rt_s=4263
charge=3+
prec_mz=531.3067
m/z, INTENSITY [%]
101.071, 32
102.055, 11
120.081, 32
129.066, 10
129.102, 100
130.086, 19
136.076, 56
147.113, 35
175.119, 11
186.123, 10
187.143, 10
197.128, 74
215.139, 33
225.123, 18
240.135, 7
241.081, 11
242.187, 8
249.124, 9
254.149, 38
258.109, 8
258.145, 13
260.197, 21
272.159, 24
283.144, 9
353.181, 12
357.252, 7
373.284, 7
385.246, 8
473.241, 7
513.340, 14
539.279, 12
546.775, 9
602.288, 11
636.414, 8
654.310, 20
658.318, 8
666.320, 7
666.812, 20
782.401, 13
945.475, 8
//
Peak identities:
101.071,imm. Q
102.055,imm. E
120.081,imm. F
129.102,y1-H2O
130.086,y1-NH3
147.113,y1
186.123,b2
513.340,b5
636.414,y5
Best candidate: GKLTLEDQATFIKK, good
Mods: none; Molecular formula: C72H122N18O22; Intensity explained: 34%; Organism: Mus musculus; Precursor neutral mass: 1590.898 Da

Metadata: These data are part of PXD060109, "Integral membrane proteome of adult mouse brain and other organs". The sample is from Mus musculus. Conditions of this sample: genotype: wild type; material: intestine; extract: integral membrane fraction (carbonate-extracted); time: adult. Peptides were produced with trypsin as the protease.